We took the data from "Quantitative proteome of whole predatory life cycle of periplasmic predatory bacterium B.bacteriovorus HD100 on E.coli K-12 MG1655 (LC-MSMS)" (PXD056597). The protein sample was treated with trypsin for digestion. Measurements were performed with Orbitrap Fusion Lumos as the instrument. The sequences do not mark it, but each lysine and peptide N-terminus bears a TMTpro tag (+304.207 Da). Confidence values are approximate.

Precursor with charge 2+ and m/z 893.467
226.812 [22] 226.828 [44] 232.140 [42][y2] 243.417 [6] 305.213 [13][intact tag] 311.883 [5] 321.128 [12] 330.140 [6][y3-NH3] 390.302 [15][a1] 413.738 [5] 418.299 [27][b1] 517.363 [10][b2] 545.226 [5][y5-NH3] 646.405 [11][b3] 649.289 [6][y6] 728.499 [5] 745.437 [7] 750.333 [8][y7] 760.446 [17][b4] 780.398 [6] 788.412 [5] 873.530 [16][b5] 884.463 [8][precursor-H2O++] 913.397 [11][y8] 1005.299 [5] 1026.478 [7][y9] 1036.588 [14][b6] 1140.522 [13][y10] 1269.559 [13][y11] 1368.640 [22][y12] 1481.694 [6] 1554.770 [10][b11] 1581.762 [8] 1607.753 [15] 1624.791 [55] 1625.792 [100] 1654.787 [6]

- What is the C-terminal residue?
  Arginine, written R.

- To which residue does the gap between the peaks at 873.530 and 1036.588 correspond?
  A difference of 163.058 is observed; it matches tyrosine (Y), residue mass 163.063.

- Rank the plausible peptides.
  {"IVENIYTSNTDGR": "confident, 99%"}

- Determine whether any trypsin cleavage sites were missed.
  Missed cleavages: none.

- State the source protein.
  Putative periplasmic protein YcbB (ycbB, Q6MNQ8), residues 110 to 122.

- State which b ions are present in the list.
  b1, b2, b3, b4, b5, b6 and b11.

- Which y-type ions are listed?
  y2, y6, y7, y8, y9, y10, y11 and y12.